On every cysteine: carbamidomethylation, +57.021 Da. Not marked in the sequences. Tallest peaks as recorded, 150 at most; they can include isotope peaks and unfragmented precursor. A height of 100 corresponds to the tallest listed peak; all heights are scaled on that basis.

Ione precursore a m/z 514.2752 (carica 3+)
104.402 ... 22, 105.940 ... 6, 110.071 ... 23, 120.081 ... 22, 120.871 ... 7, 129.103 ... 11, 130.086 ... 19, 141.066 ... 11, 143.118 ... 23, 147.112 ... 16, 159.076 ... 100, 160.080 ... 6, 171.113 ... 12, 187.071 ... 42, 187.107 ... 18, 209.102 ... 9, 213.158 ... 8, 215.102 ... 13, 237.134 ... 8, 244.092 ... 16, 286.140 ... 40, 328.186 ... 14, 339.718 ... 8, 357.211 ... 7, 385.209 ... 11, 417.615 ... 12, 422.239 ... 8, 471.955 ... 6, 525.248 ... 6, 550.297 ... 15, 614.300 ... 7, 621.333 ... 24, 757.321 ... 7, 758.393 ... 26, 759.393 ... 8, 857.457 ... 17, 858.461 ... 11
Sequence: DAGLDVIVHAGAAGFK - 99%
Modified residues: none
Precursor error: -0.5 ppm
Cleavages seen: 8 of 15
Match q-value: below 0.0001
Protein match: Histidine--tRNA ligase (hisS, Q7WHN1)
Residues: 355-370
Measured neutral mass: 1539.804 Da
Order not shown by the fragments: D1-A2, L4-I7, G11-A12, A13-F15
Explained peaks: immonium H at 110.071 | immonium F at 120.081 | y1-H2O at 129.103 | y1-NH3 at 130.086 | int GL-CO at 143.118 | y1 at 147.112 | a2 at 159.076 | a2 M+1 at 160.080 | int GL at 171.113 | b2 at 187.071 | int DV-CO at 187.107 | int HA at 209.102 | int VI at 213.158 | int DV at 215.102 | int VH at 237.134 | b3 at 244.092 | int GLD at 286.140 | int LDV at 328.186 | int GLDV at 385.209 | y4 at 422.239 | y6 at 550.297 | y7 at 621.333 | y8 at 758.393 | y8 M+1 at 759.393 | y9 at 857.457 | y9 M+1 at 858.461

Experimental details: The sample comes from Bordetella bronchiseptica. The sample: material: cells; medium: Stainer-Scholte medium. Proteins were cut into peptides with trypsin. Which instrument? Q Exactive.